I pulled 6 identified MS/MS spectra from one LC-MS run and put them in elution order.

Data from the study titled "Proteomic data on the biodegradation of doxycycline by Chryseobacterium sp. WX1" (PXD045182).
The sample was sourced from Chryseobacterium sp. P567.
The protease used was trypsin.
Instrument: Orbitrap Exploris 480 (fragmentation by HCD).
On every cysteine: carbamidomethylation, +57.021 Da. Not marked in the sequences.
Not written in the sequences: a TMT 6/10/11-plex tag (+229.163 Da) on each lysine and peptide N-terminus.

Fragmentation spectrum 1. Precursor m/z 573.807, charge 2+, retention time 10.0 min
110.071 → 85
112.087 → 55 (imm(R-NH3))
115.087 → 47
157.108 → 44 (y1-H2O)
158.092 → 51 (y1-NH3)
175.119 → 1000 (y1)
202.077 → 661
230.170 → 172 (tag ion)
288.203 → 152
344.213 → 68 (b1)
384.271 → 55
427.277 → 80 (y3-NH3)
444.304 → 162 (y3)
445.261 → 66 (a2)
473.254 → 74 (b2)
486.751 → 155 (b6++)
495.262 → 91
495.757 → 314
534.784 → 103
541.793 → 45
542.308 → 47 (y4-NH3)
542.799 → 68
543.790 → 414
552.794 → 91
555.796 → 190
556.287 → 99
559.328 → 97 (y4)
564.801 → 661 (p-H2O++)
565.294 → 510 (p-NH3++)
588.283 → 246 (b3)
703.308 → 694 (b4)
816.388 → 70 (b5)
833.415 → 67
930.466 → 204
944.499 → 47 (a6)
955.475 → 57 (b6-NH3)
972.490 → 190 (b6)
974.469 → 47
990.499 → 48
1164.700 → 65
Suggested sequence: NEDDLRR
Probability: 0.98

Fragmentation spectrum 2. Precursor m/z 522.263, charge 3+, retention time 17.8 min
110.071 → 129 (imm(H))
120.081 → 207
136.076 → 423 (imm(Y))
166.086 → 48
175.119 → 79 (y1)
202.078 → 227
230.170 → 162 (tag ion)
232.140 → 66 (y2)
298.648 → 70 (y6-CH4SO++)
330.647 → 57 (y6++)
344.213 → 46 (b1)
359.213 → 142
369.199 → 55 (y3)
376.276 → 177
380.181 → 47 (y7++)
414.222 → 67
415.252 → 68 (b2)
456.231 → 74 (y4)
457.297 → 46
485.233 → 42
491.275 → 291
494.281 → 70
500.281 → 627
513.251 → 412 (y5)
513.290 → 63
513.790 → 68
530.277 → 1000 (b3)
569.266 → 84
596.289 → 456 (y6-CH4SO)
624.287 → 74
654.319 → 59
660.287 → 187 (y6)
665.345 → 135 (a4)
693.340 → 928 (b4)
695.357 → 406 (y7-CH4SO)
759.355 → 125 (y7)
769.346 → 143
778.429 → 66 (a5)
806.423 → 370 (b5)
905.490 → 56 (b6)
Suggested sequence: NADYIVM[Oxidation]GSHGR
Probability: 0.99

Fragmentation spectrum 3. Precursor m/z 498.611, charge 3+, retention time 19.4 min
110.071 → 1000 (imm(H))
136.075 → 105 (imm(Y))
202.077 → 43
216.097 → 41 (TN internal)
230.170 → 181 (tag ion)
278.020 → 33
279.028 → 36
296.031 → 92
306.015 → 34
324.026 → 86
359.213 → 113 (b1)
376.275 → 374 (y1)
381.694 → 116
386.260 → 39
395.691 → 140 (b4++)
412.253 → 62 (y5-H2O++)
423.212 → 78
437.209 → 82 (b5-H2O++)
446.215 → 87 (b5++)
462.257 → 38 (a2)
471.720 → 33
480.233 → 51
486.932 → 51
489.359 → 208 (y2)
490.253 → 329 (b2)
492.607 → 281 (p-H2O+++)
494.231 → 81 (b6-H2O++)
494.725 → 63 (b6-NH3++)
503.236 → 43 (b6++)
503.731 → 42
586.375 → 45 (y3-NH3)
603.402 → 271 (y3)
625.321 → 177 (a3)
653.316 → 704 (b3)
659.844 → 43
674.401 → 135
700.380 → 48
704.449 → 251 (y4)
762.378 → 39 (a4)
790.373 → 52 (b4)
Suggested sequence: EMYHTNIK
Probability: 0.99

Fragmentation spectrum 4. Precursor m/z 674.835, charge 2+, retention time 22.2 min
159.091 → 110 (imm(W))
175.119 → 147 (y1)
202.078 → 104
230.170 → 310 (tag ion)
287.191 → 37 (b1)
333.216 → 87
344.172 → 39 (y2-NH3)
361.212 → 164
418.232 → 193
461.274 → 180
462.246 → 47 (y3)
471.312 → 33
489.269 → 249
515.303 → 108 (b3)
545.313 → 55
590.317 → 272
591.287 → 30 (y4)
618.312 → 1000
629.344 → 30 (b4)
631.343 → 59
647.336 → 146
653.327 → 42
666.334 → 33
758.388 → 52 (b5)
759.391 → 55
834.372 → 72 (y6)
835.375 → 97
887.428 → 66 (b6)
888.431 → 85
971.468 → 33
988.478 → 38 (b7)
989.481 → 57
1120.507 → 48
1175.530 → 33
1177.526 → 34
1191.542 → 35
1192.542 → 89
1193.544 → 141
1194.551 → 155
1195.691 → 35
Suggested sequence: GLDNEETWR
Probability: 0.99

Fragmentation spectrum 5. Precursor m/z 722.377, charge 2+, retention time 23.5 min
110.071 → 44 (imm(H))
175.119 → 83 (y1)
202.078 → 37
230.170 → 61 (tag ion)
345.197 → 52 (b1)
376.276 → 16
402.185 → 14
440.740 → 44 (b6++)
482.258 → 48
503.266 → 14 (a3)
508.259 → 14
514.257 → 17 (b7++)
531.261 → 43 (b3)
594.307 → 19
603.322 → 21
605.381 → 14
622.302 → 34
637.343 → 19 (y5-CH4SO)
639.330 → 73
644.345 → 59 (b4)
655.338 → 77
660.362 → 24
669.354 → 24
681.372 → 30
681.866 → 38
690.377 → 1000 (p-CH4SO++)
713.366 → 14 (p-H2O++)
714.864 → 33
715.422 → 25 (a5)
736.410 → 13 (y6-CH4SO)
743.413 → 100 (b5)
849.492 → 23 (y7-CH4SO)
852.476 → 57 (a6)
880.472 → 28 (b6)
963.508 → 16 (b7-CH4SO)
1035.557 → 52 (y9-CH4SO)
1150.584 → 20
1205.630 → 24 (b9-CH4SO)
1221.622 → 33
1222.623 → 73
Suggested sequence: DGELVHM[Oxidation]LER
Probability: 0.99

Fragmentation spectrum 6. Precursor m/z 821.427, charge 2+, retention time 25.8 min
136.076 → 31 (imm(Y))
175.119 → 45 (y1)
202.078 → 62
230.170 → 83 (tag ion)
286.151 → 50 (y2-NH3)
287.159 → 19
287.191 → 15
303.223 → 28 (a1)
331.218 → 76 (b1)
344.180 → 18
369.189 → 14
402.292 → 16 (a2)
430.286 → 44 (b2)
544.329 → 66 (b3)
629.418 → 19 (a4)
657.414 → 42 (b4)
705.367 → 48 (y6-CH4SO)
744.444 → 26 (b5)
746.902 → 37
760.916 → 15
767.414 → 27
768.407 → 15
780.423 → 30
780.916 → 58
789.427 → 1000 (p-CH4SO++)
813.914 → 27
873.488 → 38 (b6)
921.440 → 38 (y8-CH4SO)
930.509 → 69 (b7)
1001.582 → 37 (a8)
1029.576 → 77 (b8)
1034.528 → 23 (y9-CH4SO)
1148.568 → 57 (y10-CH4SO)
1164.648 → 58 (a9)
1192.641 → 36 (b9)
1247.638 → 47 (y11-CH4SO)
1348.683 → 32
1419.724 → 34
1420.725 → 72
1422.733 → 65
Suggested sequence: TVNLSEGVYM[Oxidation]QR
Probability: 0.99